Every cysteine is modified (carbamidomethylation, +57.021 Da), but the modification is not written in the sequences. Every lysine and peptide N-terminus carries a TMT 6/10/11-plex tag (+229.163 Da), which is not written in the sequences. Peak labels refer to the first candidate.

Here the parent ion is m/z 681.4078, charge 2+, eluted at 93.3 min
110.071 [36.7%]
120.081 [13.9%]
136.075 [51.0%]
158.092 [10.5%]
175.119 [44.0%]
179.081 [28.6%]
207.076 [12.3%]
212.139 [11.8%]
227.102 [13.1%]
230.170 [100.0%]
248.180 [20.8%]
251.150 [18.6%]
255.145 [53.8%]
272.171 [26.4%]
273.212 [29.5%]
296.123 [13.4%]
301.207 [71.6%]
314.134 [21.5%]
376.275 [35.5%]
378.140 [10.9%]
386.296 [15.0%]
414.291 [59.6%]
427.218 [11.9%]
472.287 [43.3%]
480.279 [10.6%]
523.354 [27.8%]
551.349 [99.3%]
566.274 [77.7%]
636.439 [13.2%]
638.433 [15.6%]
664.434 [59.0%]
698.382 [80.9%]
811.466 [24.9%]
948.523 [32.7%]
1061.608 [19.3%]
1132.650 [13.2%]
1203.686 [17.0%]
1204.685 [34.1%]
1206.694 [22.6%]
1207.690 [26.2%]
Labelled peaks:
175.119: y1
272.171: y2
472.287: y4
698.382: y6
811.466: y7
948.523: y8
1061.608: y9
301.207: b1
414.291: b2
551.349: b3
664.434: b4
158.092: y1-NH3
255.145: y2-NH3
480.279: b7-H2O++
273.212: a1
386.296: a2
523.354: a3
636.439: a4
227.102: int. PE
251.150: int. LH
296.123: int. PES-H2O
314.134: int. PES
427.218: int. IPES
110.071: Imm-H
230.170: whole tag
Peptide matches:
1) ALHIPESLPR | 0.99
Precursor mass error: -1.4 ppm
Intensity explained: 71%
Cleavages seen: 7 of 9
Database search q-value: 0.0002
Protein: Lysosomal protective protein (Ctsa, P16675)
Protein positions: 343-352
Species: Mus musculus
Measured neutral mass: 1360.801 Da
Order taken from the database: P5-E6, S7-L8

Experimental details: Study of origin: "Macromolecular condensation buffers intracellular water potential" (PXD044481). Sample from Mus musculus. Sample conditions: material: primary lung fibroblasts; tmt channels: control, hypoosmotic, hyperosmotic, low temperature, high temperature (duplicates) mixed in one run. The protease here was trypsin. How were the spectra acquired? On Q Exactive, using HCD.